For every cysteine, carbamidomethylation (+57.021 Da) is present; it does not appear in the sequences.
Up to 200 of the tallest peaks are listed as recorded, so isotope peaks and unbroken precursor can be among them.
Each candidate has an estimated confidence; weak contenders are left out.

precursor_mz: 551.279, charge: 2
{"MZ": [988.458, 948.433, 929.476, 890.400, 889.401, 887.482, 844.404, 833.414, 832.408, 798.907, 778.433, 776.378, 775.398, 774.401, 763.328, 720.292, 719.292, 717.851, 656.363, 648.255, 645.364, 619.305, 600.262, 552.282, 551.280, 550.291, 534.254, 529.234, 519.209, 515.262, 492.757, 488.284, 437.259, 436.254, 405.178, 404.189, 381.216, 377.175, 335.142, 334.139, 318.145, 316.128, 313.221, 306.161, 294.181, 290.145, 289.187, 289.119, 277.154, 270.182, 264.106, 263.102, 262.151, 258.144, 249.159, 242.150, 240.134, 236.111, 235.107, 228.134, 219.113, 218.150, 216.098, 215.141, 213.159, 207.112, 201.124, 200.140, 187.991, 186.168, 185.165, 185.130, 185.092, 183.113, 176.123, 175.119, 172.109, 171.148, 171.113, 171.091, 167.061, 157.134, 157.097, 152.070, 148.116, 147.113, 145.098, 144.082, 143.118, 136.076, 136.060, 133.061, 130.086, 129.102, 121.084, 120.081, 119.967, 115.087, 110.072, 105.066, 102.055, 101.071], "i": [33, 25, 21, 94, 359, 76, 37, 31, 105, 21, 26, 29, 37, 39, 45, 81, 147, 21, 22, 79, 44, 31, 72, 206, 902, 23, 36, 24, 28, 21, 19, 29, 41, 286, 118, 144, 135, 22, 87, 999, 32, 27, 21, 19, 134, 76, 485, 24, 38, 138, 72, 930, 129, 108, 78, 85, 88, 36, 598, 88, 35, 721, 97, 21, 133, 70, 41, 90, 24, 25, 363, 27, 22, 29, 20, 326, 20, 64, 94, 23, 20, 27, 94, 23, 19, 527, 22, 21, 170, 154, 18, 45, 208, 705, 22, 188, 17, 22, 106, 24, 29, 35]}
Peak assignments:
- 175.119: y1 +R
- 290.145: y2 +D
- 404.189: y3 +N
- 519.209: y4 +D
- 648.255: y5 +E
- 719.292: y6 +A
- 889.401: y8 +GL
- 988.458: y9 +V
- 213.159: b2 +IV
- 270.182: b3 +G
- 185.165: a2
- 551.280: prec^2
- 102.055: imm. E
- 176.123: y1+i
- 186.168: a2+i
- 720.292: y6+i
- 890.400: y8+i
Peptide candidates:
* IVGLAEDNDR - confident
Intensity explained: 24% | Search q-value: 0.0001 | Protein: Large ribosomal subunit protein bL9m (mrpl50, Q7S054) | Location: 258-267 | Measured neutral mass: 1100.543 Da | Residues whose order the peaks leave open: none

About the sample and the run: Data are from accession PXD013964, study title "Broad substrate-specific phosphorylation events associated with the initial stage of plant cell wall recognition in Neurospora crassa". The biological material was derived from Neurospora crassa. Conditions of this sample: strain: FGSC 2489; genotype: wild type; medium: Vogel's salts, pre-grown on 2% sucrose; treatment: glucomannodextrins; dose: 2 mM; time: 2 minute. Proteins were digested with trypsin. MS used: Q Exactive.